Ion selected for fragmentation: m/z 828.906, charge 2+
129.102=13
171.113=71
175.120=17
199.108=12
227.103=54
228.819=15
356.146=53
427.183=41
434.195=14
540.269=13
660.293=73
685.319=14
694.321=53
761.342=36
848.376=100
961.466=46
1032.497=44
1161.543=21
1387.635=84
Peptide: VAVPEEALSTPEGSDR [0.99]
PTMs: none; Molecular formula: C69H113N19O28; Calculated mass: 1655.8002 Da; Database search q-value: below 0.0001; Protein match: Rap-GAP domain-containing protein (sipa-1, H2L2C2); Residues: 313-328; Taxon: Caenorhabditis elegans; Neutral mass: 1655.797 Da
Annotation: {"171.113": "b2", "175.120": "y1", "199.108": "int. TP", "227.103": "int. PE", "356.146": "int. PEE", "427.183": "int. PEEA", "434.195": "y4", "540.269": "int. PEEAL", "660.293": "y6", "685.319": "y13-H2O²⁺", "694.321": "y13²⁺", "761.342": "y7", "848.376": "y8", "961.466": "y9", "1032.497": "y10", "1161.543": "y11", "1387.635": "y13"}

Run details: Taxonomy: Caenorhabditis elegans. The study asks how C. elegans encodes a learned salt concentration, and seeks neuronal targets of the kinase PKC-1. Neuron-specific proteins were biotinylated by pan-neuronal TurboID and enriched with streptavidin. Total and phosphopeptide profiles were then compared between pkc-1 loss-of-function mutants and worms expressing gain-of-function pkc-1 pan-neuronally, in triplicate. Recorded for this sample: material: whole animals, neuronal proteins labelled by TurboID; genotype: pan-neuronal pkc-1(A160E) gain of function; pan-neuronal TurboID; time: young adult; extract: streptavidin-enriched proteins, total peptides. The protease used was trypsin. Acquired on Q Exactive HF with HCD.